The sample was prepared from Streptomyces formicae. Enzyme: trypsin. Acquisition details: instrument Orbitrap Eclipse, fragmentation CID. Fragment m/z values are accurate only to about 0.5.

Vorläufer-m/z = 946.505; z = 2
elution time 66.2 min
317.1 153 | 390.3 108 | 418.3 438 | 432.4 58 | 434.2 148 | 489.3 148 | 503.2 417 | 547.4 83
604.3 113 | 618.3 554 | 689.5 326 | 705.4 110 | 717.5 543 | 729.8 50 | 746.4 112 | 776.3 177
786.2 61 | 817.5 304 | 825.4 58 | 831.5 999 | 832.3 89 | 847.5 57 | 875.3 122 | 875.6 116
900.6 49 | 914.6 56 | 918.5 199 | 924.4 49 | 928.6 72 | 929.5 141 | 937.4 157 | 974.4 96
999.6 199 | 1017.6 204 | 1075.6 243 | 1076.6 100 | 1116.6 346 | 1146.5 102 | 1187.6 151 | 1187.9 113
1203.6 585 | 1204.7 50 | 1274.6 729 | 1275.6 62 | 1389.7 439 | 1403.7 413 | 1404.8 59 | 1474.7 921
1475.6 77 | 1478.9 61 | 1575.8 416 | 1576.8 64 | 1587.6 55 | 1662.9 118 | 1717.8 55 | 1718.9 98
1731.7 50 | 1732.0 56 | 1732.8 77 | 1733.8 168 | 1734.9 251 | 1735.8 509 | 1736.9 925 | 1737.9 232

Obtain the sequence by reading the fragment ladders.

Precursor (2+) at m/z 946.505: neutral mass 1890.995 Da.

y ladder, read from the C-terminal end, beginning with water plus a proton (19.018):
y? 317.1: +298.1 = a gap that this step does not resolve
y? 432.4: +115.3 = D
y? 503.2: +70.8 = A
y? 705.4: +202.2 = a gap that may be A + M, or D + S, or T + T (this step gives no order)
y? 776.3: +70.9 = A
y? 875.3: +99.0 = V
y? 974.4: +99.1 = V
y? 1075.6: +101.2 = T
y? 1146.5: +70.9 = A
y? 1203.6: +57.1 = G
y? 1274.6: +71.0 = A
y? 1403.7: +129.1 = E
y? 1474.7: +71.0 = A
Spacing between the final y ion and MH+: 417.3 = L/I with the terminal +304.21

From the N-terminus, the b series, with one proton (1.007) as its origin:
b1 418.3: +417.3 = L/I with the terminal +304.21
b2 489.3: +71.0 = A
b4 689.5: +200.2 = a gap that may be A + E, or L/I + S, or T + V (this step gives no order)
b5 746.4: +56.9 = G
b6 817.5: +71.1 = A
b7 918.5: +101.0 = T
b8 1017.6: +99.1 = V
b9 1116.6: +99.0 = V
b10 1187.6: +71.0 = A
b12 1389.7: +202.1 = a gap that may be A + M, or D + S, or T + T (this step gives no order)
b? 1575.8: +186.1 = a gap that may be W, or A + D, or E + G, or S + V (this step gives no order)
b? 1717.8: +142.0 = a gap consistent with A + A
Mass difference, last b ion to MH+ minus H2O: 156.2 = R

What the steps support is [TMTpro]-LAEAGATVVA[202.1 Da]AD[142.0 Da]R; they leave the rest open. Mass does not tell L from I, so L stands for either.

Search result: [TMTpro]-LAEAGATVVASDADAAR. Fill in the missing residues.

SD accounts for the 202.1 gap (calc. 202.059).
AA accounts for the 142.0 gap (calc. 142.074).
Its calculated mass is 1890.997 Da, and the precursor gives 1890.995.

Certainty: high
Marked peaks:
1474.7	y16
1274.6	y14
1203.6	y13
618.3	b3 or y6
1389.7	b12
418.3	b1
503.2	y5
1575.8	b14
1403.7	y15
1116.6	b9
689.5	b4
817.5	b6
1075.6	y11
1017.6	b8
918.5	b7
999.6	b8-18
776.3	y8
937.4	p-18^2
317.1	y3
1187.6	b10
489.3	b2
875.3	y9
746.4	b5
705.4	y7
390.3	a1
1146.5	y12
1076.6	y11 M+1
974.4	y10
1475.6	y16 M+1
1576.8	b14 M+1
1275.6	y14 M+1
1404.8	y15 M+1
432.4	y4
1717.8	b16
1204.7	y13 M+1
900.6	b7-18